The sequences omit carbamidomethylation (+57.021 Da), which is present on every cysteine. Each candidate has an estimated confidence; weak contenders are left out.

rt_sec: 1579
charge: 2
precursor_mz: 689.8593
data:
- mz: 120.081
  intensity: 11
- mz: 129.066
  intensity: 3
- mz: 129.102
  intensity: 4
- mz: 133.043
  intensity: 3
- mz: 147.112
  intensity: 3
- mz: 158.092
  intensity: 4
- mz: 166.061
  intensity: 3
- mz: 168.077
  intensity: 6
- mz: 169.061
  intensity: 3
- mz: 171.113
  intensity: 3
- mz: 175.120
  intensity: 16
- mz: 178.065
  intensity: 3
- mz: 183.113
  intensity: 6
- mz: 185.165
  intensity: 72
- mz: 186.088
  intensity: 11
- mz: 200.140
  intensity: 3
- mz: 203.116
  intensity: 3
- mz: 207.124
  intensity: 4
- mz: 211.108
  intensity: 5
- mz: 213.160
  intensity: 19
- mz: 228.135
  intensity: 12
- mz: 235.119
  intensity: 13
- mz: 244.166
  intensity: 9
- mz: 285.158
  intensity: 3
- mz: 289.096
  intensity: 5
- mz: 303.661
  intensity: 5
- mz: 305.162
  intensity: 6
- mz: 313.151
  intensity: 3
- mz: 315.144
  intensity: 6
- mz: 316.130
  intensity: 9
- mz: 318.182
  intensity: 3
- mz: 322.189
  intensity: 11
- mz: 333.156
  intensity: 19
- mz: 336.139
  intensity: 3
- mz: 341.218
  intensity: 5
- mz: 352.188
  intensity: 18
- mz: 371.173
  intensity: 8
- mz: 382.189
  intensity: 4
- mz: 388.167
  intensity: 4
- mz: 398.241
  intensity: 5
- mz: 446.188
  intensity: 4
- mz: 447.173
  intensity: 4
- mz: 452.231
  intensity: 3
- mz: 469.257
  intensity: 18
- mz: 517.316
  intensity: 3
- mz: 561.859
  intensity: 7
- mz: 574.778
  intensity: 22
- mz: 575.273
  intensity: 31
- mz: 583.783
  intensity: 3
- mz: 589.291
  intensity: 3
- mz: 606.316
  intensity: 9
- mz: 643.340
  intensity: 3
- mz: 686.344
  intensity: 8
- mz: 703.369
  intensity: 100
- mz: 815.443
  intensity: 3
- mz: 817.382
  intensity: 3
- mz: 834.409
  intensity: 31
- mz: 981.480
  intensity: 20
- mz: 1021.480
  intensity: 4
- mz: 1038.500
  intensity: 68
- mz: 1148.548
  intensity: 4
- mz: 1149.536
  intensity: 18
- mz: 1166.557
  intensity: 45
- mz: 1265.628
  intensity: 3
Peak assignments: 120.081 is immonium F | 158.092 is y1-NH3 | 175.120 is y1 | 185.165 is a2 | 186.088 is int. QG | 200.140 is int. VQ-CO | 207.124 is int. PH-CO | 213.160 is b2 | 228.135 is int. VQ | 235.119 is int. PH | 285.158 is int. VQG | 305.162 is y2-NH3 | 322.189 is y2 | 333.156 is int. QGF | 336.139 is int. GFM | 341.218 is b3 | 352.188 is y5^2 | 382.189 is int. PHF | 398.241 is b4 | 452.231 is y3-NH3 | 469.257 is y3 | 575.273 is y9-NH3^2 | 583.783 is y9^2 | 589.291 is y4-NH3 | 606.316 is y4 | 686.344 is y5-NH3 | 703.369 is y5 | 817.382 is y6-NH3 | 834.409 is y6 | 981.480 is y7 | 1021.480 is y8-NH3 | 1038.500 is y8 | 1149.536 is y9-NH3 | 1166.557 is y9 | 1265.628 is y10
Proposed peptide: LVQGFMPHFFR (confidence 99%)
Precursor error: +1.8 ppm
Explained intensity: 81%
Bond coverage: 10 of 10
Species: Homo sapiens
Order taken from the database: none

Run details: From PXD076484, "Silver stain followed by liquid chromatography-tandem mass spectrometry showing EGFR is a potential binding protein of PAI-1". The sample derives from Homo sapiens. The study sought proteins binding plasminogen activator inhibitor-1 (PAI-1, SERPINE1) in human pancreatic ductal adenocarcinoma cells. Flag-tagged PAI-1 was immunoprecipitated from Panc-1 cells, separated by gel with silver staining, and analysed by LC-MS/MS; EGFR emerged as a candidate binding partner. The sample: strain: Panc-1; material: pancreatic ductal adenocarcinoma cells; treatment: pull-down with bait Flag-PAI-1; extract: anti-Flag immunoprecipitate. Enzyme used for proteolysis: trypsin. Mass spectrometer Q Exactive Plus, fragmentation HCD.